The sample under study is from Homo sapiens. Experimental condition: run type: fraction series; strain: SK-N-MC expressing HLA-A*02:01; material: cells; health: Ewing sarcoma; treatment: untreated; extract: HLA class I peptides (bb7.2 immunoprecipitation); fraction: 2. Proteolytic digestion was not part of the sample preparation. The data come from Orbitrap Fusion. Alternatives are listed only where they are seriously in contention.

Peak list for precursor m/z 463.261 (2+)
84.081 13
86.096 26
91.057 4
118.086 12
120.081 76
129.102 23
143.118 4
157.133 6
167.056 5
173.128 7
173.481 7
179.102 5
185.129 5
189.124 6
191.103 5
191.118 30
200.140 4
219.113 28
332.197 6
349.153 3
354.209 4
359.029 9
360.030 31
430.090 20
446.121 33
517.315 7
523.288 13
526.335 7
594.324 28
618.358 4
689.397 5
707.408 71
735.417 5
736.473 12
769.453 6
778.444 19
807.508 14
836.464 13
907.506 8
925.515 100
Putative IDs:
#1 FALAKGFTA | 0.99
Modified residues: none
Elemental formula: C45H68N10O11
Calculated mass: 924.5069 Da
Taxon: Homo sapiens
Matched peaks: precursor (925.515), immonium F (120.081), y7 (707.408), a2 (191.118), b2 (219.113), y6 (594.324), immonium L/I (86.096), y8 (778.444), immonium K-NH3 (84.081), y5 (523.288), b8 (836.464), AL-CO internal (157.133), b3 (332.197), AL internal (185.129), b7 (735.417), y2 (191.103), y7-H2O (689.397), AK internal (200.140), y7++ (354.209)